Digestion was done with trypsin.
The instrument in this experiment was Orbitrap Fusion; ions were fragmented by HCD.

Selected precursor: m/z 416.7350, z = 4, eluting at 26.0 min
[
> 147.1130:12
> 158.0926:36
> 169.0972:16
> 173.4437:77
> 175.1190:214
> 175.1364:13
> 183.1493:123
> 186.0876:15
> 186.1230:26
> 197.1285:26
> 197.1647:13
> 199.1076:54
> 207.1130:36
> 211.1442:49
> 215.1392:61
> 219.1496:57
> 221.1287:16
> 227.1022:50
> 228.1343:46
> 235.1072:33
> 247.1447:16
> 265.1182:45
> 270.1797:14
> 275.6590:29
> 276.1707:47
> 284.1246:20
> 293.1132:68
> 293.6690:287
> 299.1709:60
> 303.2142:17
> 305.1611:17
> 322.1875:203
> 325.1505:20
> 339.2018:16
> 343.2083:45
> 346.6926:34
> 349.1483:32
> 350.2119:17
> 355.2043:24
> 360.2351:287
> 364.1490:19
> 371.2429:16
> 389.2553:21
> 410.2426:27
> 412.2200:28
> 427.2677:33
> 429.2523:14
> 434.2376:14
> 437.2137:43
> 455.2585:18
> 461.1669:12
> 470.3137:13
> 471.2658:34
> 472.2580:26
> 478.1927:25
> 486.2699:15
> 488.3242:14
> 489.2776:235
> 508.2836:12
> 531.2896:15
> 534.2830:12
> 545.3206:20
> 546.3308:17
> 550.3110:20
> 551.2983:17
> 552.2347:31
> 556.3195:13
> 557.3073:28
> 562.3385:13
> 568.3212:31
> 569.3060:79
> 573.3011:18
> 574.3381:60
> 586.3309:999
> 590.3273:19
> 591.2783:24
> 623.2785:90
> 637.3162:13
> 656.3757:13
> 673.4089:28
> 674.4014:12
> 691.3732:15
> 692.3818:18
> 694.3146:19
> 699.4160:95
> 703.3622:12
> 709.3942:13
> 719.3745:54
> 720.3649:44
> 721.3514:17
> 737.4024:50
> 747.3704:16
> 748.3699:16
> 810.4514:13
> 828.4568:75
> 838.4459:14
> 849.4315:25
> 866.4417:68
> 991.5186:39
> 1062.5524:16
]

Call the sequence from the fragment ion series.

The precursor ion at m/z 416.7350 carries charge 4+, so its neutral mass is 1662.911 Da.

y ions read from the C-terminal end; the starting point is water plus a proton (19.018):
y1 175.1190: +156.1012 = R
y2 303.2142: +128.0952 = K
y3 360.2351: +57.0209 = G
y4 489.2776: +129.0425 = E
y5 586.3309: +97.0533 = P
y6 699.4160: +113.0851 = L/I
y7 828.4568: +129.0408 = E
y8 991.5186: +163.0618 = Y
y9 1062.5524: +71.0338 = A
Between the last y ion and the whole peptide (MH+): 601.37 = an unresolved gap

Reading from the N-terminal end, the b series starts at a proton (1.007):
b2 247.1447: +246.1374 = possibly F + V (order not shown)
b4 488.3242: +241.1795 = possibly K + L/I (order not shown)
b6 673.4089: +185.0847 = possibly A + N, or G + Q (order not shown)

Between the cleavages of b 488.3242 and y 1062.5524, by the precursor mass: 114.05 = N

Sequence with mass gaps: <246.1374><241.1795>NAYELPEGKR. Read L as L or I.

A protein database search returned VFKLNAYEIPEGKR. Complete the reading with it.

Gap 246.1374 -> VF (246.137)
Gap 241.1795 -> KL (241.179)
Its calculated mass is 1662.909 Da, and the precursor gives 1662.911.

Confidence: firm, 99%
Peak assignments:
mz,ion
175.1190,y1+
303.2142,y2+
360.2351,y3+
489.2776,y4+
586.3309,y5+
293.6690,y5++
699.4160,y6+
350.2119,y6++
828.4568,y7+
991.5186,y8+
1062.5524,y9+
709.3942,y12++
247.1447,b2+
488.3242,b4+
673.4089,b6+
158.0926,y1-NH3+
343.2083,y3-NH3+
471.2658,y4-H2O+
568.3212,y5-H2O+
569.3060,y5-NH3+
810.4514,y7-H2O+
470.3137,b4-H2O+
656.3757,b6-NH3+
531.2896,b9-NH3++
219.1496,a2+
183.1493,int IP-CO
186.0876,int NA
186.1230,int GK
199.1076,int PE-CO
207.1130,int AY-CO
211.1442,int IP
227.1022,int PE
228.1343,int LN
235.1072,int AY
265.1182,int YE-CO
276.1707,int FK
284.1246,int PEG
293.1132,int YE
299.1709,int LNA
349.1483,int NAY
364.1490,int AYE
389.2553,int FKL
412.2200,int PEGK
427.2677,int KLNA
478.1927,int NAYE